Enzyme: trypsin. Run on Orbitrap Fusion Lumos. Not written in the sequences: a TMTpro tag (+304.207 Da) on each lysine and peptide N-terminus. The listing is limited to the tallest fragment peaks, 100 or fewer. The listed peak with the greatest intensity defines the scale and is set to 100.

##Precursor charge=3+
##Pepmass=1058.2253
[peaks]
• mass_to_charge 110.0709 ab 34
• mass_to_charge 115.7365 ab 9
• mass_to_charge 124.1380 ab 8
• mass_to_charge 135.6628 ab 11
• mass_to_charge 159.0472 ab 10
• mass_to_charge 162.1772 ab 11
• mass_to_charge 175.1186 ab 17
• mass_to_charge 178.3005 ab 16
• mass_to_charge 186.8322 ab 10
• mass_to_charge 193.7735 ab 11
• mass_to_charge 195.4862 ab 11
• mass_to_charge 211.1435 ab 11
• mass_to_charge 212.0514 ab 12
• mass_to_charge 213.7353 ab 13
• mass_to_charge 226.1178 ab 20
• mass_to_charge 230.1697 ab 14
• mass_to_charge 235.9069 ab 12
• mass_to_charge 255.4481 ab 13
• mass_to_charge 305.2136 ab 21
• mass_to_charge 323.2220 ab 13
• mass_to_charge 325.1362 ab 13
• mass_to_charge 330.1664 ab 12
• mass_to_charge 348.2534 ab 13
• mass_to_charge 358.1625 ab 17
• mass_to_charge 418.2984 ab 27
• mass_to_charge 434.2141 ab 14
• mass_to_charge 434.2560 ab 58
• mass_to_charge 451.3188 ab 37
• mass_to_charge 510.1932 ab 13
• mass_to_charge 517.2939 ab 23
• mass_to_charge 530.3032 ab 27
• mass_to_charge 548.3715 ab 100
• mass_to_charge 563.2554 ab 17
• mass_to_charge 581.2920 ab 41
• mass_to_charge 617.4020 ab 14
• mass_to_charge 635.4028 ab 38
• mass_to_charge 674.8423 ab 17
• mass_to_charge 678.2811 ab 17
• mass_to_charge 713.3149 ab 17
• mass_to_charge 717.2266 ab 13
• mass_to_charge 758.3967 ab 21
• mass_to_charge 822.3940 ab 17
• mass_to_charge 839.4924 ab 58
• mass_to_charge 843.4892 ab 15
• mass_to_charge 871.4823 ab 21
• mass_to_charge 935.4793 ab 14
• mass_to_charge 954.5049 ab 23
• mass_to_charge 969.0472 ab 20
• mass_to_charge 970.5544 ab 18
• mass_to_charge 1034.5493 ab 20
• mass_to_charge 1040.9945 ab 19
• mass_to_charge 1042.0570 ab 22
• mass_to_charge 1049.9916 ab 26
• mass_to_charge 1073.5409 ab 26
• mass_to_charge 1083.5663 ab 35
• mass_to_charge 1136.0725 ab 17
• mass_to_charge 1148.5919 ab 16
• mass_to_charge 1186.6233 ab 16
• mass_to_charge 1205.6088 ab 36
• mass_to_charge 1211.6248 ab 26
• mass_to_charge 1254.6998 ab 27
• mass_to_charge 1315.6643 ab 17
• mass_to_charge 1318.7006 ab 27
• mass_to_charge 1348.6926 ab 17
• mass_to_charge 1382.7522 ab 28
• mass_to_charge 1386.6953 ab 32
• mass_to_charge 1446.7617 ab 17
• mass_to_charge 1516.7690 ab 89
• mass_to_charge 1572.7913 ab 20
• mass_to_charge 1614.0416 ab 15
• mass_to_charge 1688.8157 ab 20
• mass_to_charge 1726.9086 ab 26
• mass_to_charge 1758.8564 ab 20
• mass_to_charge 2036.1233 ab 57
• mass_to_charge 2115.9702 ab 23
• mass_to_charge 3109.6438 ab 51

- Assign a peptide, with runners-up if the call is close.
  EM(+15.99)PGSLVNGLQPLPAHQEN(+0.98)GFSPK
P(correct): 95%

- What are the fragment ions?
  110.0709 (imm. H), 211.1435 (internal-PL), 226.1178 (internal-QP), 305.2136 (intact tag), 434.2141 (internal-PAHQ), 434.2560 (b_1), 451.3188 (y_1), 510.1932 (internal-HQEN(+0.98)), 517.2939 (b_2-CH4SO), 548.3715 (y_2), 563.2554 (internal-PAHQE), 581.2920 (b_2), 635.4028 (y_3), 674.8423 (y_9++), 678.2811 (internal-PAHQEN(+0.98)), 758.3967 (b_5-CH4SO), 822.3940 (b_5), 839.4924 (y_5), 871.4823 (b_6-CH4SO), 935.4793 (b_6), 970.5544 (b_7-CH4SO), 1034.5493 (b_7), 1083.5663 (y_7), 1148.5919 (b_8), 1205.6088 (b_9), 1211.6248 (y_8), 1254.6998 (b_10-CH4SO), 1318.7006 (b_10), 1382.7522 (b_11-CH4SO), 1446.7617 (b_11), 1516.7690 (y_11), 1726.9086 (y_13)

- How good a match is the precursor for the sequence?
  That is an error of +0.7 ppm, since the calculated m/z is 1058.2246.